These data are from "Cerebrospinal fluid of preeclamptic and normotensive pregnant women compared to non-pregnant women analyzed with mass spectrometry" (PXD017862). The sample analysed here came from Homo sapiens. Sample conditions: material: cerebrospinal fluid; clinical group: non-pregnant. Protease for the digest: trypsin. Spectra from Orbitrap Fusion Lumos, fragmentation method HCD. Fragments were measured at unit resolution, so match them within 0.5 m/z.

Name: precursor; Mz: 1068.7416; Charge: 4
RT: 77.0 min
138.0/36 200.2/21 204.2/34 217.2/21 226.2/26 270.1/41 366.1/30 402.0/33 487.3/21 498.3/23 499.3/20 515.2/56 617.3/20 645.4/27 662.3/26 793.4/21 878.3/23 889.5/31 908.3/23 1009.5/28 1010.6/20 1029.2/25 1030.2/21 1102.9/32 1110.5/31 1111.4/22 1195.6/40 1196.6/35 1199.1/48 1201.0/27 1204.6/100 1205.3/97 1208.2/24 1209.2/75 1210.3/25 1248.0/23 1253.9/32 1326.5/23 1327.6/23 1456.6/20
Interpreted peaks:
1204.6 y32^3
515.2 b5
270.1 b3-H2O
402.0 b4
1102.9 y20^2
1110.5 y10
1009.5 y9
645.4 b12^2 or b6-NH3
662.3 b6
1326.5 y12
498.3 b5-NH3
1327.6 y12 13C
908.3 y8
1111.4 y10 13C
487.3 a5
793.4 y7
217.2 b2
1010.6 y9 13C
Peptide candidates:
1. DTANLFPQTSLTLHMWPDTEGTFNVECLTTDHYTGGMK, probability 0.90
Mods: none
Elemental formula: C187H279N47O62S3
Theoretical neutral mass: 4270.9286 Da
Precursor mass error: +2.0 ppm
Bonds covered: 10 of 37
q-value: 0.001
Organism: Homo sapiens
Neutral mass: 4270.937 Da